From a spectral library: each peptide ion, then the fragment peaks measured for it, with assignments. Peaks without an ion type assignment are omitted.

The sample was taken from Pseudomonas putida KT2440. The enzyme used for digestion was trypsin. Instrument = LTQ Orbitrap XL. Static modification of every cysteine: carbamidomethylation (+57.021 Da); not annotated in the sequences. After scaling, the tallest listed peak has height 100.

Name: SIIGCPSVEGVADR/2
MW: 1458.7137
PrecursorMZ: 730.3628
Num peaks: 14
133.043 13 Imm-C(cam)
173.128 36 a2
175.118 10 y1
201.123 45 b2
314.205 5 b3
331.143 15 internal-IGC
465.237 6 y9++
517.274 6 y5
545.249 2 y10++
646.308 2 y6
929.466 100 y9
1089.495 6 y10
1146.516 40 y11
1259.585 5 y12
P(correct): 0.99

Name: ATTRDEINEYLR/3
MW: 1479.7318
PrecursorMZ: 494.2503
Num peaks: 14
136.075 6 Imm-Y
145.097 20 a2
173.091 13 b2
175.119 49 y1
288.202 22 y2
451.266 61 y3
580.308 50 y4
646.312 61 y10-NH3++
654.827 55 y10++
674.307 100 b6
677.331 90 y5-NH3
694.351 100 y5
705.346 35 y11++
787.387 21 b7
P(correct): 0.99